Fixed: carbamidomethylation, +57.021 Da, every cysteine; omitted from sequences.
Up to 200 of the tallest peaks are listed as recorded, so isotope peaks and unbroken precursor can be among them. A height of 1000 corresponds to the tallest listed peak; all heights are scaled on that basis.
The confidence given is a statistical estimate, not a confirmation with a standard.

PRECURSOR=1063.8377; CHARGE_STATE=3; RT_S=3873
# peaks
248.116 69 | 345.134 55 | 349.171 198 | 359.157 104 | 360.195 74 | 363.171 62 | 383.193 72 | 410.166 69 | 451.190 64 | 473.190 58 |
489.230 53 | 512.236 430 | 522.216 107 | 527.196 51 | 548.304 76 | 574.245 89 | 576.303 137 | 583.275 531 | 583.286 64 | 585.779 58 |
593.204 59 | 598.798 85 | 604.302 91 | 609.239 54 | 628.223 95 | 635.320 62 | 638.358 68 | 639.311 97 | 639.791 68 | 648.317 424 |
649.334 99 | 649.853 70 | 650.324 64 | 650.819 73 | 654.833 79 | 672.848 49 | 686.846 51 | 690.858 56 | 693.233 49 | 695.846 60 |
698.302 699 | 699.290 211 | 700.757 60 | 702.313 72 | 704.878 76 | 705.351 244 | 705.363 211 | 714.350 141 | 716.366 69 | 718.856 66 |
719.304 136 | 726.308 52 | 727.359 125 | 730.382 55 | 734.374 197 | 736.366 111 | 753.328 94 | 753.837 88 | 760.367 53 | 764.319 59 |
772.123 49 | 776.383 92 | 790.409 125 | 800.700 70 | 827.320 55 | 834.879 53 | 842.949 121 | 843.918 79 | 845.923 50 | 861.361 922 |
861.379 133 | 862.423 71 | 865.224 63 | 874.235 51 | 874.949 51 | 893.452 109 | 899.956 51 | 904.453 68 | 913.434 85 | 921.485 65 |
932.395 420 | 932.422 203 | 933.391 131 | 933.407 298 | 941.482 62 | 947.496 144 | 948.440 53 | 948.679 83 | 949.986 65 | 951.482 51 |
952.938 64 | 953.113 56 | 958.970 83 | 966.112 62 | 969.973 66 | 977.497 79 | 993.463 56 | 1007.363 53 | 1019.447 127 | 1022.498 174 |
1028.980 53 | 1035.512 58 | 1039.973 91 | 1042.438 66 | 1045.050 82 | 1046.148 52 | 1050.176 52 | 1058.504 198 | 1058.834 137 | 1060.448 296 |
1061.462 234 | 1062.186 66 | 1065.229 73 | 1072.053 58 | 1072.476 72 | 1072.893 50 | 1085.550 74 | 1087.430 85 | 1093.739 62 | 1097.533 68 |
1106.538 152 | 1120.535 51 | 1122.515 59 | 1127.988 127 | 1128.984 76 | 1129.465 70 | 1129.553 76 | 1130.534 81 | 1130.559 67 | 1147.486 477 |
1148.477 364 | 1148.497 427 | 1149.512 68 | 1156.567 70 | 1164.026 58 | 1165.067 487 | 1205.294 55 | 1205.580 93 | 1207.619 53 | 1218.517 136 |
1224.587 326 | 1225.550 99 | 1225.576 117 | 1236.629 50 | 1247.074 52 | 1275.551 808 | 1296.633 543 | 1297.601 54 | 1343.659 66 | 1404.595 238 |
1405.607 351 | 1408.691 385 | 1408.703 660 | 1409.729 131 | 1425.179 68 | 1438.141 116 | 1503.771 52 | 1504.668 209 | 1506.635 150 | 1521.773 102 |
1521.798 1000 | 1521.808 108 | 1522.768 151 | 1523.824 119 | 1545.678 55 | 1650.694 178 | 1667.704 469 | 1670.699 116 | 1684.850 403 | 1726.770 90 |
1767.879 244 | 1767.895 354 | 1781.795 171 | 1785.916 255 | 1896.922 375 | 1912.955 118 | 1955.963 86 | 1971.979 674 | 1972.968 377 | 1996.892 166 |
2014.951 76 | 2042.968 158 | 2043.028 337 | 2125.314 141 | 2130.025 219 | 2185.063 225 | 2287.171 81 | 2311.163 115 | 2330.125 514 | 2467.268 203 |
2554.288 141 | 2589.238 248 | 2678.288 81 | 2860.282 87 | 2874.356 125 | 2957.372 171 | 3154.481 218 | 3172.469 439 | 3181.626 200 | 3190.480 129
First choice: LTTPYGTFNTQAIIYTQGASQAYDAYDSK selected as M+1 - 0.50; LTTPYGTFNTQAIIYTQ(+0.98)GASQAYDAYDSK - 0.35
A deamidated peptide is hard to tell from a heavier isotope of the unmodified one.
Protein's organism: Chryseobacterium nematophagum
Peak annotations, taking the likeliest candidate:
| m/z | ion |
|---|---|
| 349.171 | y3 |
| 512.236 | y4 |
| 522.216 | y9-NH3^2 |
| 548.304 | a5 |
| 574.245 | y10^2 |
| 576.303 | b5 |
| 583.275 | y5 |
| 698.302 | y6 |
| 702.313 | y13^2 |
| 716.366 | b7-H2O |
| 734.374 | b7 |
| 861.361 | y7 |
| 932.395 | y8 |
| 933.391 | y8 13C |
| 933.407 | y8 13C |
| 1042.438 | y9-H2O |
| 1060.448 | y9 |
| 1097.533 | y20^2 |
| 1129.465 | y10-H2O |
| 1147.486 | y10 |
| 1148.497 | y10 13C |
| 1218.517 | y11 |
| 1224.587 | b11 |
| 1275.551 | y12 |
| 1408.703 | b13 |
| 1503.771 | b14-H2O |
| 1504.668 | y14 |
| 1521.798 | b14 |
| 1650.694 | y15-NH3 |
| 1667.704 | y15 |
| 1684.850 | b15 |
| 1767.895 | b16-H2O |
| 1785.916 | b16 |
| 1896.922 | b17-NH3 |
| 2311.163 | b22-NH3 |
| 2589.238 | b24-NH3 |
| 2957.372 | y27-NH3 |

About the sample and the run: Sample organism: Chryseobacterium nematophagum. Experimental condition: material: culture supernatant (secreted proteins); genotype: wild type; time: overnight culture; extract: TCA precipitation. The digesting enzyme was trypsin. These spectra were measured on timsTOF HT.